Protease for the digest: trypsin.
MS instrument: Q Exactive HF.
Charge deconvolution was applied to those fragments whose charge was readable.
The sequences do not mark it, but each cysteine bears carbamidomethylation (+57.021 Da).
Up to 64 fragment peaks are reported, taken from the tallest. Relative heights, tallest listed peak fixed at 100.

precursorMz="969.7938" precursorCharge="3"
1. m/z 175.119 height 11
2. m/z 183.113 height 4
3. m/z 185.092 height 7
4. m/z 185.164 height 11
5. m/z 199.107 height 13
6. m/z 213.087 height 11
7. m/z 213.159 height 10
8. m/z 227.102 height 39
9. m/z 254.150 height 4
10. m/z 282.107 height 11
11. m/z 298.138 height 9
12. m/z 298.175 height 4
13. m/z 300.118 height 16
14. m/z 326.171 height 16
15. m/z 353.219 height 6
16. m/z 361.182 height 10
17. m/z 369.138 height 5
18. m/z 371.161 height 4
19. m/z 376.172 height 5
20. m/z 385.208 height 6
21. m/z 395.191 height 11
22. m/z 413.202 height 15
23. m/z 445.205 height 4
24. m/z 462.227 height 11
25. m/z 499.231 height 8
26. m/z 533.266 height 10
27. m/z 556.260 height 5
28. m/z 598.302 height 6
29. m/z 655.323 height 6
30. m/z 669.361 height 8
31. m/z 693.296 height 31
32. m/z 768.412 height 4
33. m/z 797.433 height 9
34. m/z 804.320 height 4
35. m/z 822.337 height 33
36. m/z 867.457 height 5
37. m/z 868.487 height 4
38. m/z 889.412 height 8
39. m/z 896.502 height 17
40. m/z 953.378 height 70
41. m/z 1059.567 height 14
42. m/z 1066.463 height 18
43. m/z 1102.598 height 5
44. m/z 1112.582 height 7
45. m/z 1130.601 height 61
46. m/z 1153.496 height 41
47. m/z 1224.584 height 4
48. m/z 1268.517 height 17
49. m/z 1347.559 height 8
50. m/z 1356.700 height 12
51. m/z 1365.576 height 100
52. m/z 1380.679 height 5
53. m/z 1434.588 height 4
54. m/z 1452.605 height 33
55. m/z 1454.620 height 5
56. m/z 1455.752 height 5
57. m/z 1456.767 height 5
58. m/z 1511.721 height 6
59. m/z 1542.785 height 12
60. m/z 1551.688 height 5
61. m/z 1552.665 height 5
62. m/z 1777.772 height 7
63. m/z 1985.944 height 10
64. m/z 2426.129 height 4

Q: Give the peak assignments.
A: y1+ +R (175.119) | y3+ +GE (361.182) | y4+ +T (462.227) | y5+ +A (533.266) | y6+ +C (693.296) | y7+ +E (822.337) | y8+ +M (953.378) | y9+ +I (1066.463) | y10+ +S (1153.496) | y11+ +D (1268.517) | y12+ +P (1365.576) | y13+ +S (1452.605) | y14+ +V (1551.688) | y16+ +PE (1777.772) | b7+ (797.433) | b8+ +V (896.502) | b9+ +Y (1059.567) | b10+ +A (1130.601) | b12+ +PE (1356.700) | b13+ +V (1455.752) | b14+ +S (1542.785) | y4-NH3+ (445.205) | y12-H2O+ (1347.559) | y13-H2O+ (1434.588) | b10-H2O+ (1112.582) | a10+ (1102.598) | int(SP) (185.092) | int(PE-CO) (199.107) | int(PD) (213.087) | int(PE) (227.102) | int(SPD-H2O) (282.107) | int(APE) (298.138) | int(SPD) (300.118) | int(PEV) (326.171) | int(PEVS) (413.202) | int(PCLQ) (499.231) | int(PCLQV) (598.302) | b13+ iso1 (1456.767)

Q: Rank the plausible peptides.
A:
1. KLGPCLQVYAPEVSPDSIMECATGER: 99%

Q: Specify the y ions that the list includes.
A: y1, y3, y4, y5, y6, y7, y8, y9, y10, y11, y12, y13, y14 and y16.